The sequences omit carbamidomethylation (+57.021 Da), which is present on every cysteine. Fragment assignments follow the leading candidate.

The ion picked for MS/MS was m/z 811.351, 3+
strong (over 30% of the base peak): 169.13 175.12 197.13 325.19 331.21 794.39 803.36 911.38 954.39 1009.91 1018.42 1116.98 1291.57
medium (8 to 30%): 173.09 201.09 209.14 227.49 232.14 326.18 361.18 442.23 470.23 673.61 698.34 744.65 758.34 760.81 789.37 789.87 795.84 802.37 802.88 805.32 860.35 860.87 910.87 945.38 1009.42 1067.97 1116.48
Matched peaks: 175.12 (y1) | 232.14 (y2) | 361.18 (y3) | 805.32 (y7) | 795.84 (y14++) | 860.35 (y15++) | 910.87 (y16++) | 954.39 (y17++) | 1018.42 (y18++) | 1067.97 (y19++) | 1116.48 (y20++) | 744.65 (y20+++) | 201.09 (b2) | 945.38 (y17-H2O++) | 1009.42 (y18-H2O++) | 1009.91 (y18-NH3++) | 173.09 (a2) | 169.13 (PV-CO internal) | 197.13 (PV internal) | 325.19 (PVQ internal) | 1116.98 (y20++ iso1)
Proposed peptide: EAPVQSTEAGRENEEAEEDEGR - near certain, 99%
Explained intensity: 63%
Source protein: LRR binding FLII interacting protein 1 (LRRFIP1, A0A3Q1MHP5)
Measured neutral mass: 2431.031 Da
Stretches of unproven order: E1-A2, A9-E15, A16-D19

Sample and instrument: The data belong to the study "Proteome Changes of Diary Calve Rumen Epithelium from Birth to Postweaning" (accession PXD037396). The sample material stems from Bos taurus. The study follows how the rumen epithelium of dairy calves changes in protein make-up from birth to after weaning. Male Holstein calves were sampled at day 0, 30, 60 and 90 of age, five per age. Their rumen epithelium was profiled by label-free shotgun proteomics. Recorded for this sample: strain: Holstein; material: rumen epithelium. Protein digestion was performed with trypsin. How were the spectra acquired? On Q Exactive HF, using HCD.